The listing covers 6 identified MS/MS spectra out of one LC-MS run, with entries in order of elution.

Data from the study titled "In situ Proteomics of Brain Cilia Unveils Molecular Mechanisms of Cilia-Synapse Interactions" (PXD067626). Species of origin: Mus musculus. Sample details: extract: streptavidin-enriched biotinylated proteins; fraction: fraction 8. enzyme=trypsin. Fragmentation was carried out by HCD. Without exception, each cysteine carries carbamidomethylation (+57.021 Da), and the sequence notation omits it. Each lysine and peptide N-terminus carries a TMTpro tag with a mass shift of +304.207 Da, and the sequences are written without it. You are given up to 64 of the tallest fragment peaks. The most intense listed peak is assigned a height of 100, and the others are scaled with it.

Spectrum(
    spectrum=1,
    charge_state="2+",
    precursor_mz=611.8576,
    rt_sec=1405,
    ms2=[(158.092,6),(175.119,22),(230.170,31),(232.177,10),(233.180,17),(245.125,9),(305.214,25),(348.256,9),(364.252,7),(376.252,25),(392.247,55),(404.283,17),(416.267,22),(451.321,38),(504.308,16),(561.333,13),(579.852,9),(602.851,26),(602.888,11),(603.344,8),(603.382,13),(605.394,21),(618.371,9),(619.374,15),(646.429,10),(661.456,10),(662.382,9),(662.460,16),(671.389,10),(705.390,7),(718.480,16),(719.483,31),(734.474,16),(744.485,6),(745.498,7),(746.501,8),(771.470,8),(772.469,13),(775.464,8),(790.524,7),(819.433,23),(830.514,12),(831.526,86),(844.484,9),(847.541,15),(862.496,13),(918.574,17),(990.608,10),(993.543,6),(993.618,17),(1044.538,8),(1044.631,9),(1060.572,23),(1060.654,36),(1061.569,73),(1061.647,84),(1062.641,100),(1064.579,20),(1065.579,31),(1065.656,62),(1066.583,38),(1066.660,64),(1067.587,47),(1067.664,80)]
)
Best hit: VNGSLSVSR (0.90)
Mass error: +0.4 ppm | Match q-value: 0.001 | Taxon: Mus musculus | Residues whose order the peaks leave open: G3-S4, V7-S8
Fragment matches: [(602.851, "prec-H2O++"), (305.214, "intact tag"), (819.433, "y8"), (175.119, "y1"), (404.283, "b1"), (561.333, "y5"), (862.496, "b6"), (844.484, "b6-H2O"), (245.125, "y2-NH3"), (662.382, "b4"), (775.464, "b5"), (603.344, "prec-NH3++"), (705.390, "y7"), (158.092, "y1-NH3")]

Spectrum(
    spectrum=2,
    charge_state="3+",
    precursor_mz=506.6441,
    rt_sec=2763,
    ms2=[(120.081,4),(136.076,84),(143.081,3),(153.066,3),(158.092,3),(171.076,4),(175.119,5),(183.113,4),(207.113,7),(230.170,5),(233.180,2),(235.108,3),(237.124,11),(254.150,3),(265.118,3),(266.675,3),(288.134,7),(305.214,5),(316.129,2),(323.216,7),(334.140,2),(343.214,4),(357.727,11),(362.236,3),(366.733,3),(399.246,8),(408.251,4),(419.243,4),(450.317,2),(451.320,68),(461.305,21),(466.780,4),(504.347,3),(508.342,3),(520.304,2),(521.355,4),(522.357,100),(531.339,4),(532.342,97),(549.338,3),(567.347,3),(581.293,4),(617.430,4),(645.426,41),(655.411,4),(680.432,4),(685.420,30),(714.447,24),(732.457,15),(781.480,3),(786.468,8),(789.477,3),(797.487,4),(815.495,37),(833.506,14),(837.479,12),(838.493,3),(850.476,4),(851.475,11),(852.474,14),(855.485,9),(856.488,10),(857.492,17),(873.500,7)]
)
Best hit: GVAISTYAK (0.99)
Mass error: -0.4 ppm | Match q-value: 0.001 | Taxon: Mus musculus | Residues whose order the peaks leave open: none
Fragment matches: [(522.357, "y2"), (532.342, "b3"), (136.076, "imm. Y"), (451.320, "y1"), (645.426, "b4"), (815.495, "b6-H2O"), (685.420, "y3"), (714.447, "b5-H2O"), (461.305, "b2"), (732.457, "b5"), (833.506, "b6"), (237.124, "int. TY-CO"), (855.485, "y5-H2O"), (786.468, "y4"), (873.500, "y5"), (207.113, "int. YA-CO"), (305.214, "intact tag"), (617.430, "a4"), (343.214, "y3++"), (235.108, "int. YA"), (504.347, "a3"), (265.118, "int. TY"), (362.236, "b1"), (520.304, "y7-H2O++")]

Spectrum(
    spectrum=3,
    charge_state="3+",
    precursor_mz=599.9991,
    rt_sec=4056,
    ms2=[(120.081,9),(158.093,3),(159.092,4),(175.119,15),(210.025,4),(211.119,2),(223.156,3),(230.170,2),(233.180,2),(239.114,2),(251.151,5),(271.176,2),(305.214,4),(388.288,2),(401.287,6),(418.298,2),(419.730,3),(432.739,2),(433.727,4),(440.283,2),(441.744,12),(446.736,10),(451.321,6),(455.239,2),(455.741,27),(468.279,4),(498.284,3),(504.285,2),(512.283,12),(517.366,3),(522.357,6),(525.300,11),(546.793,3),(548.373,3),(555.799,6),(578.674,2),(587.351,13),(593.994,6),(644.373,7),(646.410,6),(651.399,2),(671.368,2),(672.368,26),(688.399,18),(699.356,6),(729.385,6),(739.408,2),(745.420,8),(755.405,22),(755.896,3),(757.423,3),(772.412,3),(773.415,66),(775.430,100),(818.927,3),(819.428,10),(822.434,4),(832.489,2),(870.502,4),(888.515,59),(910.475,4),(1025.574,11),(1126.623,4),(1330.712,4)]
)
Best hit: YGFTHLSTGELLR (0.99)
Mass error: +0.5 ppm | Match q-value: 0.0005 | Taxon: Mus musculus | Residues whose order the peaks leave open: G9-E10
Fragment matches: [(775.430, "y7"), (773.415, "b4"), (888.515, "y8"), (455.741, "b5++"), (672.368, "b3"), (755.405, "b4-H2O"), (688.399, "y6"), (175.119, "y1"), (587.351, "y5"), (512.283, "b6++"), (1025.574, "y9"), (525.300, "b2"), (446.736, "b5-H2O++"), (120.081, "imm. F"), (745.420, "a4"), (644.373, "a3"), (593.994, "prec-H2O+++"), (699.356, "b10++"), (555.799, "b7++"), (401.287, "y3"), (251.151, "int. HL"), (910.475, "b5"), (305.214, "intact tag"), (1330.712, "y12"), (468.279, "b1"), (1126.623, "y10"), (870.502, "y8-H2O"), (755.896, "b11++"), (223.156, "int. HL-CO"), (757.423, "y7-H2O"), (546.793, "b7-H2O++"), (158.093, "y1-NH3"), (271.176, "y2-NH3"), (211.119, "int. TH-CO"), (239.114, "int. TH"), (504.285, "y9-H2O++"), (671.368, "y6-NH3"), (440.283, "a1")]

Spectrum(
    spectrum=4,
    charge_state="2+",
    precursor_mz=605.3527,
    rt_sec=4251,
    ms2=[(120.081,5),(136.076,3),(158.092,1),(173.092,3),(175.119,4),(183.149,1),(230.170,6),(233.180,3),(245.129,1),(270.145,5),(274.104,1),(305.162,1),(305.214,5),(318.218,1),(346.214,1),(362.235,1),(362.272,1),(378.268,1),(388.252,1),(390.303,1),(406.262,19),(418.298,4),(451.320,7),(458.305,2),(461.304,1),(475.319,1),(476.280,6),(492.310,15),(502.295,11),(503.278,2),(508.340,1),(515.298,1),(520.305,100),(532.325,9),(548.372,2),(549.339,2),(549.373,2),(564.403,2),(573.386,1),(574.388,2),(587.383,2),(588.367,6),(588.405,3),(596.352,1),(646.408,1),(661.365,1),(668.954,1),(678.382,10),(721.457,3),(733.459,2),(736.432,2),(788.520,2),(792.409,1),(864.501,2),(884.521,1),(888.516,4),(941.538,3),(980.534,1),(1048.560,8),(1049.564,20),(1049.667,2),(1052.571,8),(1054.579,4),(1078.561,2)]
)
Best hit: IMEPLFR (0.90)
Mass error: -0.3 ppm | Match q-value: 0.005 | Taxon: Mus musculus | Residues whose order the peaks leave open: P4-L5
Fragment matches: [(678.382, "b3"), (532.325, "y4"), (120.081, "imm. F"), (305.214, "intact tag"), (418.298, "b1"), (175.119, "y1"), (888.516, "b5"), (549.339, "b2"), (390.303, "a1"), (792.409, "y6"), (305.162, "y2-NH3"), (515.298, "y4-NH3"), (158.092, "y1-NH3"), (661.365, "y5"), (596.352, "prec-H2O++")]

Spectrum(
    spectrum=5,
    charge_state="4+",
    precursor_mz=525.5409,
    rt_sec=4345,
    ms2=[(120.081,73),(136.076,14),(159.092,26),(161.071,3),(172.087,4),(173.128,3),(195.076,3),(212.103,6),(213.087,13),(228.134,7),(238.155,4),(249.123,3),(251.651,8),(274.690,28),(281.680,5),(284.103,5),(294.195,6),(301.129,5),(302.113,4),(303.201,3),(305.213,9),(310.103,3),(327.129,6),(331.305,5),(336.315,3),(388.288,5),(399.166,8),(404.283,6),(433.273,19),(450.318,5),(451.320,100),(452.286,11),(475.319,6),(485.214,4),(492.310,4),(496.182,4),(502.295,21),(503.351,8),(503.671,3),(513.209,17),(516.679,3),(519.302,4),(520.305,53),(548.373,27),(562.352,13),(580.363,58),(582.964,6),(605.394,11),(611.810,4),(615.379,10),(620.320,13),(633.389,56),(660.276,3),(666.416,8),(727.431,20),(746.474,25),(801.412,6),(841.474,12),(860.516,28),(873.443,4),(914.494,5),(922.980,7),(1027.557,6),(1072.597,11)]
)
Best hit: QSIINPDWNFEK (0.99)
Mass error: +0.0 ppm | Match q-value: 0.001 | Taxon: Mus musculus | Residues whose order the peaks leave open: P6-D7
Fragment matches: [(451.320, "y1"), (120.081, "imm. F"), (580.363, "y2"), (633.389, "b3"), (520.305, "b2"), (860.516, "b5"), (159.092, "imm. W"), (746.474, "b4"), (502.295, "b2-H2O"), (727.431, "y3"), (433.273, "b1"), (513.209, "int. NPDW"), (620.320, "y7++"), (213.087, "int. PD"), (562.352, "y2-H2O"), (841.474, "y4"), (1072.597, "b7"), (605.394, "a3"), (615.379, "b3-H2O"), (305.213, "intact tag"), (399.166, "int. PDW"), (228.134, "int. IN"), (1027.557, "y5"), (212.103, "int. NP"), (327.129, "int. NPD"), (281.680, "y2-H2O++"), (301.129, "int. WN"), (492.310, "a2"), (302.113, "int. DW"), (611.810, "y7-NH3++"), (660.276, "int. PDWNF")]

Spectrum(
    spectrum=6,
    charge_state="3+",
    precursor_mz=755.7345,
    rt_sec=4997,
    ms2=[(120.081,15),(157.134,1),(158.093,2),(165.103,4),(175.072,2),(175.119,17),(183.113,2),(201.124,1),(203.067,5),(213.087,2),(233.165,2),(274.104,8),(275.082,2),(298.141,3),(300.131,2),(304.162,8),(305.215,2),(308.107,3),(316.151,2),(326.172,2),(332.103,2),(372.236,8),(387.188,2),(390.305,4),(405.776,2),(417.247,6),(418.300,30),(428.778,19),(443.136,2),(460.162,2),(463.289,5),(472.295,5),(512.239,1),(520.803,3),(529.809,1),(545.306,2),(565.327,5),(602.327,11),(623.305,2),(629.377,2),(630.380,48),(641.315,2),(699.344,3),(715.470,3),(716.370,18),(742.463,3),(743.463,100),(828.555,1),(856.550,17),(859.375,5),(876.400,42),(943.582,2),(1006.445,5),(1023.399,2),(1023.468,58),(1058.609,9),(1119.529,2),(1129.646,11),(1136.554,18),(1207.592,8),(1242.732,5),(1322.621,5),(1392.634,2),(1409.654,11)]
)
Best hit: LPDLISDALFCNGQIER (0.99)
Mass error: +0.9 ppm | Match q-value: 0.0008 | Taxon: Mus musculus | Residues whose order the peaks leave open: P2-D3
Fragment matches: [(743.463, "b4"), (1023.468, "y8"), (630.380, "b3"), (876.400, "y7"), (418.300, "b1"), (716.370, "y6"), (1136.554, "y9"), (175.119, "y1"), (856.550, "b5"), (120.081, "imm. F"), (1409.654, "y12"), (1129.646, "b8"), (602.327, "y5"), (1058.609, "b7"), (304.162, "y2"), (274.104, "int. SDA"), (1207.592, "y10"), (417.247, "y3"), (1006.445, "y8-NH3"), (859.375, "y7-NH3"), (1322.621, "y11"), (203.067, "int. SD"), (1242.732, "b9"), (390.305, "a1"), (298.141, "int. ISD-H2O"), (715.470, "a4"), (308.107, "int. FC"), (699.344, "y6-NH3"), (545.306, "y4"), (387.188, "int. ISDA"), (316.151, "int. ISD"), (213.087, "int. PD"), (332.103, "int. CNG"), (305.215, "intact tag"), (943.582, "b6"), (183.113, "int. IS-H2O"), (460.162, "int. CNGQ"), (1119.529, "y9-NH3"), (1392.634, "y12-NH3"), (326.172, "int. PDL"), (275.082, "int. CN"), (158.093, "y1-NH3"), (300.131, "int. NGQ"), (641.315, "int. PDLISD"), (175.072, "int. SD-CO"), (512.239, "y8++"), (828.555, "a5"), (201.124, "int. IS")]